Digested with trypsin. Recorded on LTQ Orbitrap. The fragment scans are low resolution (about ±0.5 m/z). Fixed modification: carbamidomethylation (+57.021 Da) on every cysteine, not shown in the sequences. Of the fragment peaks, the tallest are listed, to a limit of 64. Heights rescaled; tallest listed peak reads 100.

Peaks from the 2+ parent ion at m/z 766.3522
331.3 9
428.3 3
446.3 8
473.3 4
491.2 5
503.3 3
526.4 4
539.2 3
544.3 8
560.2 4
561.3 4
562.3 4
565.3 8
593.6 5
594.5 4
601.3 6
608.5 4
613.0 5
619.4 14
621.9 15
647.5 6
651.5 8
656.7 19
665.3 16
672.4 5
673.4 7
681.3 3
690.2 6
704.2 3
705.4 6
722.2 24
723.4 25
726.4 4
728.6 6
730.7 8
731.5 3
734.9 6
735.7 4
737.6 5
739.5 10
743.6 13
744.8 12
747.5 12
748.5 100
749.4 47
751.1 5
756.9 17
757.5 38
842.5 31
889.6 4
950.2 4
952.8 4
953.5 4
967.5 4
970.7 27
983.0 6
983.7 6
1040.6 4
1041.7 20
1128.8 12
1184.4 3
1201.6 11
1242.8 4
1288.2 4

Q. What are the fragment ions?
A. 565.3: y5, 728.6: y6 +Y, 842.5: y7 +N, 970.7: y8 +Q, 1041.7: y9 +A, 1128.8: y10 +S, 1242.8: y11 +N, 621.9: y11^2, 665.3: y12^2 +S, 491.2: b5, 562.3: b6 +A, 967.5: b9 +QNY, 952.8: y8-18, 656.7: y12-18^2, 473.3: b5-18, 544.3: b6-18, 672.4: b7-18, 673.4: b7-17, 757.5: precursor-18^2

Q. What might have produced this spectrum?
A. DSSNSAQNYLDSPK[+6.0201], probability 99%

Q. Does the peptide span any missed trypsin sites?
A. Missed cleavages: none.

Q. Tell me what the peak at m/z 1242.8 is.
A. That peak, m/z 1242.8, is y11: the last 11 residues (NSAQNYLDSPK), charge 1+.

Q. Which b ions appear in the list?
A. b5, b6 and b9.

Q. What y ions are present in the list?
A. y5, y6, y7, y8, y9, y10, y11 and y12.